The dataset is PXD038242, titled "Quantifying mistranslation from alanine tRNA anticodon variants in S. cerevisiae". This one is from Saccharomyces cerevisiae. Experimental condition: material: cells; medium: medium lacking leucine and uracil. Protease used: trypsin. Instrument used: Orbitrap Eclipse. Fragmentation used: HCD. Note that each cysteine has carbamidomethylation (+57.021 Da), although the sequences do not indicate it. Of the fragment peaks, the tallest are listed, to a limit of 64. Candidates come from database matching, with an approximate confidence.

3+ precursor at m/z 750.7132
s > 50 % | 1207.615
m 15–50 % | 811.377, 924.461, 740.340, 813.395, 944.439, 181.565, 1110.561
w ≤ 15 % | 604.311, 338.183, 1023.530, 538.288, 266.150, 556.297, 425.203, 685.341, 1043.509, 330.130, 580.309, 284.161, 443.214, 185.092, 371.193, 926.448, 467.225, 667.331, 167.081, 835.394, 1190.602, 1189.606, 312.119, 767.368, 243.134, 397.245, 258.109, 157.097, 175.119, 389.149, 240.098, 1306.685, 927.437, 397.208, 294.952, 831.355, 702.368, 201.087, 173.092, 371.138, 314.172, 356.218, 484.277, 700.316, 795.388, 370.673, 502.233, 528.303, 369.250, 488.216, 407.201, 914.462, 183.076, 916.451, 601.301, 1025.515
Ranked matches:
  EAELLEQMVPSVLACLEYR [near certain]
Molecular formula: C98H160N24O32S2
Mass error: +4.7 ppm
Matched intensity: 89%
Bond coverage: 17 of 18
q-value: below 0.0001
Source protein: Coatomer subunit beta (SEC26, P41810)
Protein positions: 131-149
Taxon: Saccharomyces cerevisiae
Observed mass: 2249.118 Da
Stretches of unproven order: E1-A2
Identified fragments: 175.119 y1 | 338.183 y2 | 467.225 y3 | 580.309 y4 | 740.340 y5 | 370.673 y5²⁺ | 811.377 y6 | 924.461 y7 | 1023.530 y8 | 1110.561 y9 | 1207.615 y10 | 604.311 y10²⁺ | 1306.685 y11 | 1025.515 y17²⁺ | 201.087 b2 | 330.130 b3 | 443.214 b4 | 556.297 b5 | 685.341 b6 | 813.395 b7 | 944.439 b8 | 1043.509 b9 | 1189.606 y10-H2O | 183.076 b2-H2O | 312.119 b3-H2O | 425.203 b4-H2O | 538.288 b5-H2O | 667.331 b6-H2O | 795.388 b7-H2O | 173.092 a2 | 528.303 a5 | 916.451 a8 | 157.097 internal PS-CO | 167.081 internal PS-H2O | 185.092 internal PS | 240.098 internal EQ-H2O | 243.134 internal EL | 258.109 internal EQ | 266.150 internal VPS-H2O | 284.161 internal VPS | 314.172 internal AEL | 356.218 internal ELL | 371.138 internal EQM-H2O | 371.193 internal LEQ | 389.149 internal EQM | 397.245 internal PSVL | 484.277 internal LLEQ | 488.216 internal EQMV | 502.233 internal LEQM | 1190.602 y10-H2O iso1